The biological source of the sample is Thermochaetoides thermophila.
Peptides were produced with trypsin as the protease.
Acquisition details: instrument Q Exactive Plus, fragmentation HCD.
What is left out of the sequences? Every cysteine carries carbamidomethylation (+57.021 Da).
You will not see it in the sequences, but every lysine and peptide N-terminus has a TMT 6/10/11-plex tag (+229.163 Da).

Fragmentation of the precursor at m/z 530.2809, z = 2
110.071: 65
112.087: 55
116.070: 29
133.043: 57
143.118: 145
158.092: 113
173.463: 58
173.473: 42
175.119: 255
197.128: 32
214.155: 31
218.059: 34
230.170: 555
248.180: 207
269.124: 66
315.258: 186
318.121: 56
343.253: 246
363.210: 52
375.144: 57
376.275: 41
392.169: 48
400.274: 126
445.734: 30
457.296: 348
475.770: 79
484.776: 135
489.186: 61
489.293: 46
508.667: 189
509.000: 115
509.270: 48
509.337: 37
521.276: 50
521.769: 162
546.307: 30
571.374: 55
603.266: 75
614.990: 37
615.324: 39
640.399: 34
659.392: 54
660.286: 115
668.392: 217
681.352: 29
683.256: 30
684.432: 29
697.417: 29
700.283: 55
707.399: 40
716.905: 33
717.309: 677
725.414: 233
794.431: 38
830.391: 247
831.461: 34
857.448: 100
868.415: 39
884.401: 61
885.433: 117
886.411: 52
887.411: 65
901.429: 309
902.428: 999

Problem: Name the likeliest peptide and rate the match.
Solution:
1) IGGPNGCR (almost certain, 99%)

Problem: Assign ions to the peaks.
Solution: immonium R-NH3 112.087, immonium C(cam) 133.043, y1-NH3 158.092, y1 175.119, internal-GC 218.059, cleaved tag 230.170, internal-GPN 269.124, a1 315.258, y2-NH3 318.121, b1 343.253, y3-NH3 375.144, y3 392.169, b2 400.274, b3 457.296, y4-NH3 489.186, prec-H2O++ 521.276, prec-NH3++ 521.769, y5 603.266, a5 640.399, y6 660.286, b5 668.392, a6 697.417, y7-NH3 700.283, b6-H2O 707.399, y7 717.309, b6 725.414, b7-NH3 868.415

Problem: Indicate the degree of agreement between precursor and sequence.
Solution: Since the calculated m/z is 530.2820, the error works out to -2.0 ppm.